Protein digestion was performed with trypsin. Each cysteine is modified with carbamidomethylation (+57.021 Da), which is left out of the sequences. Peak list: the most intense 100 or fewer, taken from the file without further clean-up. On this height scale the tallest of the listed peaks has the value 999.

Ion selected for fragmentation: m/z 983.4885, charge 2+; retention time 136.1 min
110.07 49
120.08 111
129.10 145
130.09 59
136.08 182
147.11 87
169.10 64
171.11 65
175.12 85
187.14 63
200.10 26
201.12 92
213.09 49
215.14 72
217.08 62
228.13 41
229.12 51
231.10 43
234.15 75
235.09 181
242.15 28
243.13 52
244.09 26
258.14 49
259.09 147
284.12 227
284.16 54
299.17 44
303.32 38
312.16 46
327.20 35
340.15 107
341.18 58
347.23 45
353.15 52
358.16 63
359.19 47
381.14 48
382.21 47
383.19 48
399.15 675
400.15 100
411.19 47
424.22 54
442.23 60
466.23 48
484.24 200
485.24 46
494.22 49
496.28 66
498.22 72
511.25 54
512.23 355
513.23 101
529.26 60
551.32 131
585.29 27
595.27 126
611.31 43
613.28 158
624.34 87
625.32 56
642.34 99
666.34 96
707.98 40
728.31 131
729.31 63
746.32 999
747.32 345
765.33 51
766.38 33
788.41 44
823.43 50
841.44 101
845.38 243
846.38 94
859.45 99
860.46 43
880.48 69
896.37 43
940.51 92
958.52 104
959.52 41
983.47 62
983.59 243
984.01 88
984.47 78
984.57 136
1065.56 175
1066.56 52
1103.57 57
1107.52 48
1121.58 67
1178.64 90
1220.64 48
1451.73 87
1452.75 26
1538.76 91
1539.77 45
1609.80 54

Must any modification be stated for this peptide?
Modifications to report: none.

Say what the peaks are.
746.32 → y7
399.15 → int PADD
512.23 → int PADDL
747.32 → y7 M+1
845.38 → y8
284.12 → int PAD
136.08 → immonium Y
235.09 → y2
613.28 → int PADDLT
728.31 → y7-H2O
958.52 → b10
841.44 → b9-H2O
513.23 → int PADDL M+1
400.15 → int PADD M+1
859.45 → b9
642.34 → b7-H2O
846.38 → y8 M+1
940.51 → b10-H2O
1121.58 → b11
729.31 → y7-H2O M+1
217.08 → y2-H2O
442.23 → b5-H2O
529.26 → b6-H2O
341.18 → b4-H2O
1103.57 → b11-H2O
258.14 → int GSI
1107.52 → y10
383.19 → int VPAD
1220.64 → b12
359.19 → b4
788.41 → b8
299.17 → int QAV
860.46 → b9 M+1
959.52 → b10 M+1

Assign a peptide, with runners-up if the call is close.
TGSITSIQAVYVPADDLTD
ID confidence: 0.99

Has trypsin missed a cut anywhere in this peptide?
No, none.

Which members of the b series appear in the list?
b4, b8, b9, b10, b11 and b12.